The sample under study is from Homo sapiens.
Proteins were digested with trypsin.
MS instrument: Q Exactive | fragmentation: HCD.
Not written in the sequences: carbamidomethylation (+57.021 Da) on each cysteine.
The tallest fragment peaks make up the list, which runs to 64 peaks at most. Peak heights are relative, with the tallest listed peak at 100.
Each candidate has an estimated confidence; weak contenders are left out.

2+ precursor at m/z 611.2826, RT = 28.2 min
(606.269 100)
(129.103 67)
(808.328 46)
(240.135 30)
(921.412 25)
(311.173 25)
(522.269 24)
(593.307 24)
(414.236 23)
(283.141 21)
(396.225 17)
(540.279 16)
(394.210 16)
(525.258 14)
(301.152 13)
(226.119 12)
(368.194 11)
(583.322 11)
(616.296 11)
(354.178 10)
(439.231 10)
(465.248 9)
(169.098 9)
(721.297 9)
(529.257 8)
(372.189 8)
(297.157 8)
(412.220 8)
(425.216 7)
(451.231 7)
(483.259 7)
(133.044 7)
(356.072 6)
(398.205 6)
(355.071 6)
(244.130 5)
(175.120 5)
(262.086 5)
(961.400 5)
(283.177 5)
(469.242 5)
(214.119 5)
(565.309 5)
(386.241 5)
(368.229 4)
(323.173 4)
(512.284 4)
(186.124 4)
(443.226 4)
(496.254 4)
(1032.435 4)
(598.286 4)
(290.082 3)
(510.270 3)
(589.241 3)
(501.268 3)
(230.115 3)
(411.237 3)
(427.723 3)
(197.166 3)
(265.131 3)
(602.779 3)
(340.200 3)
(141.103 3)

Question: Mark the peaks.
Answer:
y5 606.269
y7 808.328
y8 921.412
b4 414.236
b3-H2O 283.141
b4-H2O 396.225
y9 2+ 525.258
b3 301.152
b6 616.296
y6 721.297
b5-H2O 483.259
imm C(cam) 133.044
int(DK) 244.130
y1 175.120
a4 386.241
b6-H2O 598.286
y5-NH3 589.241
b5 501.268

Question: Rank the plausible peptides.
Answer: GDKLSDPCSSR
ID confidence: 99%
Alternative assignments: nothing close